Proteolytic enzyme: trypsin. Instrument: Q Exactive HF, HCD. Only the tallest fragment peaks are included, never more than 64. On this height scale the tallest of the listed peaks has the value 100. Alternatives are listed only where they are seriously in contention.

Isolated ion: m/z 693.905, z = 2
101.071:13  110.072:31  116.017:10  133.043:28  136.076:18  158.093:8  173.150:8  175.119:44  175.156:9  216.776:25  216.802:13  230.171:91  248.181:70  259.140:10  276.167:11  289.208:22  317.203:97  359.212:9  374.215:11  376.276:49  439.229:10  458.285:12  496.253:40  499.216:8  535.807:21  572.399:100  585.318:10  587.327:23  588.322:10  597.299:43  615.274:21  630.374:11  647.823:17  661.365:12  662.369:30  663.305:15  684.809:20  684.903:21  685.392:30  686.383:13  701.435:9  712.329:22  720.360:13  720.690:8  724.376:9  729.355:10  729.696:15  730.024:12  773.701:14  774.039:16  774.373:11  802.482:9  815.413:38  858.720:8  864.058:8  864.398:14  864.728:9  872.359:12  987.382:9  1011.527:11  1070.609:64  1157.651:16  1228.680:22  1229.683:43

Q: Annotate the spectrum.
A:
- 376.276: y1 +K[+229.1629]
- 572.399: y3 +PV
- 701.435: y4 +E
- 802.482: y5 +T
- 1070.609: y8 +PGN
- 535.807: y8++
- 317.203: b1 +[+229.1629]-S
- 585.318: b4 +PGN
- 815.413: b6 +TE
- 1011.527: b8 +PV
- 289.208: a1
- 684.903: parent-H2O++
- 685.392: parent-NH3++
- 499.216: int PGNTE
- 230.171: tag ion

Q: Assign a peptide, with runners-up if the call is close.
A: [+229.1629]-SPGNTEPVK[+229.1629], 99%

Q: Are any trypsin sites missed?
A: There are none.

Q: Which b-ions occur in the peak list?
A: b1, b4, b6 and b8.